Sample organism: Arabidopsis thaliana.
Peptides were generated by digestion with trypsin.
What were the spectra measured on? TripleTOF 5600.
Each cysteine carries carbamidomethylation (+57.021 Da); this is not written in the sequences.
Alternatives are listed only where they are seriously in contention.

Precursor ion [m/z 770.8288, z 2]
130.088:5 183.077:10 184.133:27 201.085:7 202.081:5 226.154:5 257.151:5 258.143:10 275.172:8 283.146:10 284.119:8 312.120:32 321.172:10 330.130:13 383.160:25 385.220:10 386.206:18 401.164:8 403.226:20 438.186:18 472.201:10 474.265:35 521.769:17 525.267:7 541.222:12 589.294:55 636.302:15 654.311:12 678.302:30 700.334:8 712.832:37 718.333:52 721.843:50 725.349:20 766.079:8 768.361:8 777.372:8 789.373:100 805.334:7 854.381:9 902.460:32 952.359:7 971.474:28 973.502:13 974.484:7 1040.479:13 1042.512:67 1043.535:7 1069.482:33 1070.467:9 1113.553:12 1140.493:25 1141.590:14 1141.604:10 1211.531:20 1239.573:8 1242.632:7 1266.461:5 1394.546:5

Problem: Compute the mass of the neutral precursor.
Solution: 1539.643 Da, obtained as 2 × (m/z − 1.00728).

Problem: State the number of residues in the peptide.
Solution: Peptide length = 14 residues.

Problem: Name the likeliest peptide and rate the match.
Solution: EAEAAS[+79.9663]LAEDAQQK
Conf.: firm

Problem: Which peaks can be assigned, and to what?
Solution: y(1)-NH3 = 130.088 | b(2)-H2O = 183.077 | b(2) = 201.085 | y(2)-NH3 = 258.143 | y(2) = 275.172 | b(3)-H2O = 312.120 | b(3) = 330.130 | b(4)-H2O = 383.160 | y(3)-H2O = 385.220 | y(3)-NH3 = 386.206 | b(4) = 401.164 | y(3) = 403.226 | b(5) = 472.201 | y(4) = 474.265 | y(10)-H3PO4++ = 521.769 | b(6)-H3PO4 = 541.222 | y(5) = 589.294 | b(7)-H3PO4 = 654.311 | y(6)-H2O = 700.334 | y(6) = 718.333 | p-H3PO4++ = 721.843 | b(8)-H3PO4 = 725.349 | y(7) = 789.373 | b(9)-H3PO4 = 854.381 | y(8) = 902.460 | b(9) = 952.359 | y(9)-H3PO4 = 971.474 | y(10)-H3PO4 = 1042.512 | y(11)-H3PO4 = 1113.553 | y(10) = 1140.493 | y(11) = 1211.531 | b(13) = 1394.546

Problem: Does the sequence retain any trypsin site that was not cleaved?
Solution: Zero missed sites.

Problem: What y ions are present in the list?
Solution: y2, y3, y4, y5, y6, y7, y8, y10 and y11.

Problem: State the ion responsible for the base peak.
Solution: The peak at m/z 789.373 belongs to y(7), i.e. the last 7 residues (AEDAQQK), charge 1+.